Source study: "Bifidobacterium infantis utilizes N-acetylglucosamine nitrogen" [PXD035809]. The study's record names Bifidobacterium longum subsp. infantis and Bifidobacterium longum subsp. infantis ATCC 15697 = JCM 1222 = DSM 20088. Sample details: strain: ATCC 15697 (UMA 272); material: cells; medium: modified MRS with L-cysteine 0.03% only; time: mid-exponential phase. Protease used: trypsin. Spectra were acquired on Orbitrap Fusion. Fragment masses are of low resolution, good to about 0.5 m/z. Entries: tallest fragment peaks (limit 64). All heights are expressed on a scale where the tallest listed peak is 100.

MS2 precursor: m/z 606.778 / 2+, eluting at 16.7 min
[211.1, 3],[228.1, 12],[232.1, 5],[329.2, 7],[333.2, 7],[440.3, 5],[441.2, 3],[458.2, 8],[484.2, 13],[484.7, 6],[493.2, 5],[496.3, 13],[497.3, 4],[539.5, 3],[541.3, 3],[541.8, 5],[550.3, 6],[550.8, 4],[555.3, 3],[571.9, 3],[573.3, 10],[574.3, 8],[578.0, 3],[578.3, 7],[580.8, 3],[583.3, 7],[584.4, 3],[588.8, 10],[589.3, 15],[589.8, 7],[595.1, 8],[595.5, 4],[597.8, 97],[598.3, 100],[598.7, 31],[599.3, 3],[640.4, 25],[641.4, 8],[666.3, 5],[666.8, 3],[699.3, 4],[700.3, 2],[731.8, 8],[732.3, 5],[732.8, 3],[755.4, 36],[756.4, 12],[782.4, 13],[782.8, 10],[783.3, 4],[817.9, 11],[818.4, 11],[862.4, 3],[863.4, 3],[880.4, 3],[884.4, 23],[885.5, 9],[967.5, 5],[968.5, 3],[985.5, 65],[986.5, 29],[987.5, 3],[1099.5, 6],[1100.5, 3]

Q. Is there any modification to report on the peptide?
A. Nope.

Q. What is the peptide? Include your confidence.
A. INTEDGSYTGR - secure

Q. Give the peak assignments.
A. 211.1 b2-NH3+, 228.1 b2+, 232.1 y2+, 329.2 b3+, 333.2 y3+, 440.3 b4-H2O+, 458.2 b4+, 484.2 y9-H2O++, 493.2 y9++, 496.3 y4+, 497.3 y4+ M+1, 550.3 y10++, 555.3 b5-H2O+, 573.3 b5+, 583.3 y5+, 584.4 y5+ M+1, 597.8 precursor-H2O++, 640.4 y6+, 641.4 y6+ M+1, 699.3 b7-H2O+, 755.4 y7+, 756.4 y7+ M+1, 862.4 b8-H2O+, 863.4 b8-NH3+, 880.4 b8+, 884.4 y8+, 885.5 y8+ M+1, 967.5 y9-H2O+, 985.5 y9+, 986.5 y9+ M+1, 1099.5 y10+, 1100.5 y10+ M+1

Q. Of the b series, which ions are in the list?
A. b2, b3, b4, b5 and b8.

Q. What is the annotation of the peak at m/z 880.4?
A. That's b8+ at m/z 880.4, in other words the first 8 residues (INTEDGSY), charge 1+.

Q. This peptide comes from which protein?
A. Elongation factor P (efp, B7GPV9, Bifidobacterium longum), residues 175 to 185.

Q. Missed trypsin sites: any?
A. Zero missed sites.